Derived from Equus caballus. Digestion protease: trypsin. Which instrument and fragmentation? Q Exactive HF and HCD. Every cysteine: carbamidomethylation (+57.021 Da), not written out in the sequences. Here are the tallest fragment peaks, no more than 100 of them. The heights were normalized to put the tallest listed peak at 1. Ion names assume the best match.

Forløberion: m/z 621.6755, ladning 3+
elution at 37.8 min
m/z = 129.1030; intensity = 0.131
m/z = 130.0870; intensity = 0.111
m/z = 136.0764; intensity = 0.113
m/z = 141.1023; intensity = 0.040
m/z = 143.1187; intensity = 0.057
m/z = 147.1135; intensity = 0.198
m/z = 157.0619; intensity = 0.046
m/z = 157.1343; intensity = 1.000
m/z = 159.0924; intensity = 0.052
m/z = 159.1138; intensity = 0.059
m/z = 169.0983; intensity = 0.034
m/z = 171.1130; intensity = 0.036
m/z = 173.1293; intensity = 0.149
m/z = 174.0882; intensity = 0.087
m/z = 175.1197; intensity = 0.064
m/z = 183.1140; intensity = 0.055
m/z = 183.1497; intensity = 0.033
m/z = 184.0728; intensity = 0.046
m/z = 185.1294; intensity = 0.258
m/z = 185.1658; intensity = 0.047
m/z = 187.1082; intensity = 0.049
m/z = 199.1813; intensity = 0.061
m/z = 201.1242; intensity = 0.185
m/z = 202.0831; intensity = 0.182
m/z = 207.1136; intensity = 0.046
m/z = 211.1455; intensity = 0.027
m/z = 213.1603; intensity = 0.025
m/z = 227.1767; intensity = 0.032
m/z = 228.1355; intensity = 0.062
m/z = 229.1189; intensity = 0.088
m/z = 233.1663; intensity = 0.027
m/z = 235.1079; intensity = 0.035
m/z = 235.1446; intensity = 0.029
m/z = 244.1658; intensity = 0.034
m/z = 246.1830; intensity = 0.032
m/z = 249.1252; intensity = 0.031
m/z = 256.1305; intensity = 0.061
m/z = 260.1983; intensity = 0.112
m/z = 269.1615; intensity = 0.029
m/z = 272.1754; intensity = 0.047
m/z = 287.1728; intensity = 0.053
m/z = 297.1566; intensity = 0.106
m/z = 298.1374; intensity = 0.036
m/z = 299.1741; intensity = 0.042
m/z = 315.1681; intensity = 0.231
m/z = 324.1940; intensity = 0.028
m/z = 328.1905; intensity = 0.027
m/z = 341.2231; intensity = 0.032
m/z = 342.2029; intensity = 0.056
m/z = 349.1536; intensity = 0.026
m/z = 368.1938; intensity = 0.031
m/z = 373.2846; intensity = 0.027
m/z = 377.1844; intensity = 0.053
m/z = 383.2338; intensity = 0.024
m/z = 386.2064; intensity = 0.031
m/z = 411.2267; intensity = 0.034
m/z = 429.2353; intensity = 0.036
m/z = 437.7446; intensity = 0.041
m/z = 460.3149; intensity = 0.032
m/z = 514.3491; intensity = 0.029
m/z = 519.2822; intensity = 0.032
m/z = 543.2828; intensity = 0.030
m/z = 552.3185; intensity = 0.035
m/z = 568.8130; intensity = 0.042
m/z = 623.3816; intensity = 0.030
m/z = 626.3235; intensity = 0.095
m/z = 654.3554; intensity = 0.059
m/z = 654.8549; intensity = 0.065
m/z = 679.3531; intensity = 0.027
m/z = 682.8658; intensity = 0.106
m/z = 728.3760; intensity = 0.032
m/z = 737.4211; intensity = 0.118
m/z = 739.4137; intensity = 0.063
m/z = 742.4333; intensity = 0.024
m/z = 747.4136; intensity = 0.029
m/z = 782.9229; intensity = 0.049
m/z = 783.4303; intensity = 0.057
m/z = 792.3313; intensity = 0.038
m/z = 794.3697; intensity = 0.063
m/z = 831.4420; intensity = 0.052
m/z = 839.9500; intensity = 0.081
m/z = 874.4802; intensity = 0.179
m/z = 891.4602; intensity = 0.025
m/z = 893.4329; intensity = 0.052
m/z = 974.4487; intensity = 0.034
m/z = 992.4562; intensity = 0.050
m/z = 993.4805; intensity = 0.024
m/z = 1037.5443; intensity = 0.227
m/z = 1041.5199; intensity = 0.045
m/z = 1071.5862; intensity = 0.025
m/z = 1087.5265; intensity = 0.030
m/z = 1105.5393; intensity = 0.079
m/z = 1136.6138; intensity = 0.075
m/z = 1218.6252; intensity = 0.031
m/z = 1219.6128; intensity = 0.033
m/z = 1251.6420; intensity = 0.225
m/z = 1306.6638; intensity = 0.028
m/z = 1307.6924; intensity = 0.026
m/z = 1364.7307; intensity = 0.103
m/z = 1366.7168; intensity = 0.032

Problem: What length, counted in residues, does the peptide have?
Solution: Residues: 16.

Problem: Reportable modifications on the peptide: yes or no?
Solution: No modifications to list.

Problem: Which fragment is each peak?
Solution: {"147.1135": "y1 +K", "260.1983": "y2 +L", "373.2846": "y3 +L", "460.3149": "y4 +S", "623.3816": "y5 +Y", "737.4211": "y6 +N", "874.4802": "y7 +H", "437.7446": "y7(2+)", "1037.5443": "y8 +Y", "519.2822": "y8(2+)", "1136.6138": "y9 +V", "568.8130": "y9(2+)", "1251.6420": "y10 +D", "626.3235": "y10(2+)", "1364.7307": "y11 +I", "682.8658": "y11(2+)", "739.4137": "y12(2+) +L", "782.9229": "y13(2+) +S", "839.9500": "y14(2+) +N", "185.1294": "b2 +AI", "299.1741": "b3 +N", "386.2064": "b4 +S", "129.1030": "y1-18", "130.0870": "y1-17", "429.2353": "y7-17(2+)", "831.4420": "y14-17(2+)", "368.1938": "b4-18", "157.1343": "a2", "173.1293": "internal SL-28", "174.0882": "internal NS-28", "183.1140": "internal SL-18", "184.0728": "internal NS-18", "199.1813": "internal LI-28", "201.1242": "internal SL", "202.0831": "internal NS", "227.1767": "internal LI", "228.1355": "internal IN", "229.1189": "internal ID", "297.1566": "internal INS-18", "315.1681": "internal INS", "328.1905": "internal IDV", "342.2029": "internal LID", "136.0764": "Imm-Y", "783.4303": "y13(2+) M+1"}

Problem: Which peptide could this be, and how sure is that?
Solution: {"AINSLIDVYHNYSLLK": "99%"}

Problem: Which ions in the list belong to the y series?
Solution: y1, y2, y3, y4, y5, y6, y7, y8, y9, y10, y11, y12, y13 and y14.

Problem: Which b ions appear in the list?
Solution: b2, b3 and b4.

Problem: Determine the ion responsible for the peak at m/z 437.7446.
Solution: At m/z 437.7446: y7(2+), corresponding to the last 7 residues (HNYSLLK), charge 2+.